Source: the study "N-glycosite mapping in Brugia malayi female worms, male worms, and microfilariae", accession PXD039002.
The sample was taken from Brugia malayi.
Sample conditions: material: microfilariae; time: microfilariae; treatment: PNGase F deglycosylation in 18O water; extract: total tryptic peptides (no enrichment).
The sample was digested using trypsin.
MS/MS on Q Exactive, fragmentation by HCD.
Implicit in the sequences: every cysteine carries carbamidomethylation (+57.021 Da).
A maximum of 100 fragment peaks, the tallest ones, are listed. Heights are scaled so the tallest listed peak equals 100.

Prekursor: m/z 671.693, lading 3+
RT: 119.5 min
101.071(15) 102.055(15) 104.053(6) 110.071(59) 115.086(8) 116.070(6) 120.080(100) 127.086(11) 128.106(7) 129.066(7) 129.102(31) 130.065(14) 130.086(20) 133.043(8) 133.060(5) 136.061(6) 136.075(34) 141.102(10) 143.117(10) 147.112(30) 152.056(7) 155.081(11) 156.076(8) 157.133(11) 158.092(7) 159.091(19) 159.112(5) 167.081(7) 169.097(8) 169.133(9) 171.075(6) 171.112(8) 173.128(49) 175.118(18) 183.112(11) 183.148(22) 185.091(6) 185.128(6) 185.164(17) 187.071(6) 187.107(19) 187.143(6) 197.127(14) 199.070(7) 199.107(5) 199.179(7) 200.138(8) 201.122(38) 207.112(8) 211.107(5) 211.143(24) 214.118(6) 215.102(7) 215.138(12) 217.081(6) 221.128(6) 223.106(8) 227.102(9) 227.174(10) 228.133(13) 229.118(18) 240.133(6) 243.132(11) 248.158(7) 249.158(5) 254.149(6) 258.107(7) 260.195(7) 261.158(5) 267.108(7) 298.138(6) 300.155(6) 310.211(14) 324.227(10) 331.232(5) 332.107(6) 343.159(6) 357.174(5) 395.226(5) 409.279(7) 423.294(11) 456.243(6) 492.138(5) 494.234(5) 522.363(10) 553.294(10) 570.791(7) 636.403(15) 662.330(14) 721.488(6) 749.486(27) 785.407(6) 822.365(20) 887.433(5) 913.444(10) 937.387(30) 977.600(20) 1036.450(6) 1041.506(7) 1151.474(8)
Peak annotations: 129.10 [y1-H2O+] | 147.11 [y1+] | 937.39 [y8+] | 749.49 [b8+] | 211.14 [b2+] | 183.15 [a2+] | 977.60 [b10+] | 822.37 [y7+] | 130.09 [y1-NH3+] | 636.40 [b7+] | 102.06 [imm E] | 310.21 [int. PIV] | 662.33 [y6+] | 228.13 [int. GGL] | 423.29 [b4+] | 324.23 [b3+] | 522.36 [b5+] | 133.04 [imm C(cam)] | 1151.47 [y10+] | 260.20 [y2+] | 409.28 [int. PIVV] | 332.11 [int. SED] | 300.16 [int. DAI] | 721.49 [a8+] | 1036.45 [y9+] | 214.12 [int. VGG] | 331.23 [y3+] | 492.14 [int. DCSE]
Possible identities: {"LPIVVGGLLDVDCSEDAIK": "99%"}
Modified residues: only the fixed ones
Chemical formula: C88H149N21O30S
Calculated monoisotopic mass: 2012.0500 Da
Intensity explained: 32%
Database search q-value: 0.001
Source protein: Clathrin heavy chain (bma-chc-1, A0A0H5SLM6)
Organism: Brugia malayi
Neutral mass: 2012.057 Da
Residues whose order the peaks leave open: L1-P2, S14-D16